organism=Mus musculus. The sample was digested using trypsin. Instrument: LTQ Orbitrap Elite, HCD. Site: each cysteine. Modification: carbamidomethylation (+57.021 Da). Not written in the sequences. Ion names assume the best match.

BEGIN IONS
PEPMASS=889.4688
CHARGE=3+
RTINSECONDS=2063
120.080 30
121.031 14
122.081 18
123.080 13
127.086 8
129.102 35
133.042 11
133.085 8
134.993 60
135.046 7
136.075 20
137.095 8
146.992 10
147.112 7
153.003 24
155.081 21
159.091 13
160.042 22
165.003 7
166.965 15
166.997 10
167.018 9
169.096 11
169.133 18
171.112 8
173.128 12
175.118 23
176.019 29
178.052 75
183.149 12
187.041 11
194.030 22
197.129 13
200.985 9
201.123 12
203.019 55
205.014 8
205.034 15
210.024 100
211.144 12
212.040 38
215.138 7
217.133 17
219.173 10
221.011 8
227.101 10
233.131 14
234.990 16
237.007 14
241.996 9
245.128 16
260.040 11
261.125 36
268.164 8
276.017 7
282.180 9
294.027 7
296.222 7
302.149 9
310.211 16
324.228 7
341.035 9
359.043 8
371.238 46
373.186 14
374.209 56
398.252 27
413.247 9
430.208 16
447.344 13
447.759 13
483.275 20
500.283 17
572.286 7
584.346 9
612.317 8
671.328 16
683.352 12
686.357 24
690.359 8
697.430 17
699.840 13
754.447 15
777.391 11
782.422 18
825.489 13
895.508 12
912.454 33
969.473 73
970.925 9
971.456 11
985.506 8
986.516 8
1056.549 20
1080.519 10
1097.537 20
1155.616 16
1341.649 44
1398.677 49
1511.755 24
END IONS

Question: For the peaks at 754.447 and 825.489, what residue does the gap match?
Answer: Gap: 71.042 | Match: alanine (A) | Residue mass: 71.037

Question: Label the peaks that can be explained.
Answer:
175.12,y1
371.24,y3
500.28,y4
686.36,y5
912.45,y7
969.47,y8
1097.54,y9
1341.65,y11
671.33,y11(2+)
1398.68,y12
699.84,y12(2+)
1511.76,y13
261.13,b2
374.21,b3
584.35,b5
697.43,b6
754.45,b7
825.49,b8
985.51,b9
1056.55,b10
1155.62,b11
1080.52,y9-17
197.13,b2-64
310.21,b3-64
233.13,a2
268.16,int IGP
302.15,int GPF
324.23,int LLP
373.19,int PFQ
430.21,int GPFQ
612.32,int PLLGAC
120.08,immonium F
133.04,immonium C(cam)
159.09,immonium W
986.52,b9 13C

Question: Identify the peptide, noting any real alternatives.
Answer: M[+15.9949]LLPLLGACAVIGPFQGPEWEPVR [very strong]